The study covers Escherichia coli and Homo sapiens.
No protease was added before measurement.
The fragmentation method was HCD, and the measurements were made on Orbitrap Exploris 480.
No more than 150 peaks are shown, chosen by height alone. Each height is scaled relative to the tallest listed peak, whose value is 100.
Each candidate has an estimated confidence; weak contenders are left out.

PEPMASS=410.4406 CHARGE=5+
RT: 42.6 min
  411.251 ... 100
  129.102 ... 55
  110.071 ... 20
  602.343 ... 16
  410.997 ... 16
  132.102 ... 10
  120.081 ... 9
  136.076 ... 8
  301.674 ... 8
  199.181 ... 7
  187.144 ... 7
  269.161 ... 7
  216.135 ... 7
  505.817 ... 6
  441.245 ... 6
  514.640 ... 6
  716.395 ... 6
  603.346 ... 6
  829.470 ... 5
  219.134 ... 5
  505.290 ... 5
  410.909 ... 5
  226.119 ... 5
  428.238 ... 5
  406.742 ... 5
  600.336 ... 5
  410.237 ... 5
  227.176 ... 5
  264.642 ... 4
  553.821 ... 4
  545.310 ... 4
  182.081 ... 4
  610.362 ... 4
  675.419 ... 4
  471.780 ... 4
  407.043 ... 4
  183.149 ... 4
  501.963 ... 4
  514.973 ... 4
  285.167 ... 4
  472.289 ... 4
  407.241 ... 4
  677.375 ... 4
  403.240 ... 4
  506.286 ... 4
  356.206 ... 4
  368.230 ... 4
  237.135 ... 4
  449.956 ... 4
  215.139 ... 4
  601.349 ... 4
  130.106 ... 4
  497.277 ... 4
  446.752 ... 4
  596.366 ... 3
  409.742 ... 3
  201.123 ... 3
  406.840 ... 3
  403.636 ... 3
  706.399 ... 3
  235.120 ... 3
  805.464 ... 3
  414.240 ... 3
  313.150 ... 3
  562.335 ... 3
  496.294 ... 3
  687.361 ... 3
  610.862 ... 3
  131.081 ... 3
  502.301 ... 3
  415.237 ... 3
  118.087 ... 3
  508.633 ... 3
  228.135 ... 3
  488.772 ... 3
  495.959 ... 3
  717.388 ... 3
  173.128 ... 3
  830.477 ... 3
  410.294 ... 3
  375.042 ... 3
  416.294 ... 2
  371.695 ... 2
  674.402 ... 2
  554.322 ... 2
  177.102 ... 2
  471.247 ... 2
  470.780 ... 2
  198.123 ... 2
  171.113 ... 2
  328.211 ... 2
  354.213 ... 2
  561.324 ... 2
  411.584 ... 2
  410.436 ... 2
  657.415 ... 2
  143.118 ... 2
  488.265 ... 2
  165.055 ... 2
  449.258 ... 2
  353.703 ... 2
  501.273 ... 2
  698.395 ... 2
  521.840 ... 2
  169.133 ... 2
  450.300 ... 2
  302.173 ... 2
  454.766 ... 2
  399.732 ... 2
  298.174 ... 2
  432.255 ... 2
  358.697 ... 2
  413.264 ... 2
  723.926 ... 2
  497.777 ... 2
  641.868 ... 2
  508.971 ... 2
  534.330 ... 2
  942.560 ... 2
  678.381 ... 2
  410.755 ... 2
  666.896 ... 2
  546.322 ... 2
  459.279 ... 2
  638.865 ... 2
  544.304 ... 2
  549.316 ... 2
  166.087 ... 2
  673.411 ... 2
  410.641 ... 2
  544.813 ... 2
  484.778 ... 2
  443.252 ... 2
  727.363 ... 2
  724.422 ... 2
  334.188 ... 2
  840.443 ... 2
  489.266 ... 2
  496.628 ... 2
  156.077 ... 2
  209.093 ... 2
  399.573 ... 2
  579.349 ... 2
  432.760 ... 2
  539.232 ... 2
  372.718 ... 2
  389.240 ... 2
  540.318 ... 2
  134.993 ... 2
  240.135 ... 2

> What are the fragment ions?
132.102 [y1+], 269.161 [y2+], 368.230 [y3+], 505.290 [y4+], 602.343 [y5+], 301.674 [y5++], 358.697 [y6++], 829.470 [y7+], 415.237 [y7++], 942.560 [y8+], 471.780 [y8++], 501.963 [y13+++], 216.135 [b2+], 545.310 [b5+], 446.752 [b8++], 298.174 [b8+++], 497.277 [b9++], 553.821 [b10++], 610.362 [b11++], 723.926 [b13++], 638.865 [y11-NH3++], 198.123 [b2-H2O+], 264.642 [b5-NH3++], 544.813 [b10-H2O++], 406.840 [precursor-H2O^5], 334.188 [internal PHV], 471.247 [internal PHVH], 562.335 [internal PIHTI], 675.419 [internal PIHTII], 110.071 [H immonium], 302.173 [y5++ isotope], 407.043 [precursor-H2O^5 isotope], 407.241 [precursor-H2O^5 2nd isotope], 497.777 [b9++ isotope], 502.301 [y13+++ isotope], 554.322 [b10++ isotope], 603.346 [y5+ isotope], 610.862 [b11++ isotope], 724.422 [b13++ isotope], 830.477 [y7+ isotope]

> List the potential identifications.
SKSNKPIHTIILNPHVHL
Assignment confidence: near certain, 99%

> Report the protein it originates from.
Calcium/calmodulin-dependent protein kinase type II subunit delta (CAMK2D, Q13557, Homo sapiens), residues 404 to 421.

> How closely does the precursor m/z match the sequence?
The error is -1.2 ppm, given a calculated m/z of 410.4411.

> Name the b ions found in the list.
b2, b5, b8, b9, b10, b11 and b13.